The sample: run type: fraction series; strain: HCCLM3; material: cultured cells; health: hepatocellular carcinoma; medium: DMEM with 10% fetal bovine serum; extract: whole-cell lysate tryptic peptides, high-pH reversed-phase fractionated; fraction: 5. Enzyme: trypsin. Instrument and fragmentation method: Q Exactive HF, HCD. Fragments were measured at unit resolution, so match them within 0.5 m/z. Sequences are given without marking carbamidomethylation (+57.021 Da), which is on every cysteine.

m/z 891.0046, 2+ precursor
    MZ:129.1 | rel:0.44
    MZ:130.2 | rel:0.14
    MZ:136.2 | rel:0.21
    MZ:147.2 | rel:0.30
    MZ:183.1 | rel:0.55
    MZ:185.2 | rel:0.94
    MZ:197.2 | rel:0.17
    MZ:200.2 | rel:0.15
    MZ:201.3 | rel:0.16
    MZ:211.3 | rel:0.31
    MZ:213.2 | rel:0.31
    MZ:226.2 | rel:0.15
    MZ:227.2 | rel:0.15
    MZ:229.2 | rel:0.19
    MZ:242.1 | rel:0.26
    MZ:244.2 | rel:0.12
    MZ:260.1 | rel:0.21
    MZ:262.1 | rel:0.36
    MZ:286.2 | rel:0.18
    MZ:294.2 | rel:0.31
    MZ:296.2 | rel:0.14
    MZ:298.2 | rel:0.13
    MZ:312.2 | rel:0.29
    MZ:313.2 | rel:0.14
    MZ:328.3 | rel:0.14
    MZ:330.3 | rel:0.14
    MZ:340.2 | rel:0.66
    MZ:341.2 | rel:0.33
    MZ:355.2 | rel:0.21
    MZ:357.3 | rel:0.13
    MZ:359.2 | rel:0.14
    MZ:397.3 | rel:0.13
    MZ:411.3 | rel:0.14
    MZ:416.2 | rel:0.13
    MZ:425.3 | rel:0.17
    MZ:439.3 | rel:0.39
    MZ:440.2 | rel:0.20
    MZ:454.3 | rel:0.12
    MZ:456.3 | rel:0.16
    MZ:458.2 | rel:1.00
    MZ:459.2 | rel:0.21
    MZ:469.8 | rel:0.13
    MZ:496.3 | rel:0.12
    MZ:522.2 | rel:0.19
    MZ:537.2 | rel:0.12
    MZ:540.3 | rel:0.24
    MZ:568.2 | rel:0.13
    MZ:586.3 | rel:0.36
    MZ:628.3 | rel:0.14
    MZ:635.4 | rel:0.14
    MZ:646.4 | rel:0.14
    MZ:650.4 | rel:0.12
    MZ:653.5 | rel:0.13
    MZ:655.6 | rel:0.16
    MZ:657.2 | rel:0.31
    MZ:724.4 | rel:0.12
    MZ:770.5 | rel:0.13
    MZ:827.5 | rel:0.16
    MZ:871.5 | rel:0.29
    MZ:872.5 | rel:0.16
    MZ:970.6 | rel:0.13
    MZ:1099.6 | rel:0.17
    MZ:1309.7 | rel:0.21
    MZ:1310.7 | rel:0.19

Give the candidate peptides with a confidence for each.
VLDGSPIEVTLAKPVDK, probability 99%

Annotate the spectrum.
129.1 is y1-H2O, 147.2 is y1, 185.2 is a2, 213.2 is b2, 262.1 is y2, 328.3 is b3, 357.3 is a4, 454.3 is b5-H2O, 458.2 is y4, 459.2 is y4 iso1, 586.3 is y5, 655.6 is y12^2, 657.2 is y6, 770.5 is y7, 871.5 is y8, 872.5 is y8 iso1, 970.6 is y9, 1099.6 is y10, 1309.7 is y12, 1310.7 is y12 iso1

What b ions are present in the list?
b2 and b3.

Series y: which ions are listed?
y1, y2, y4, y5, y6, y7, y8, y9, y10 and y12.

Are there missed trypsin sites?
It has none.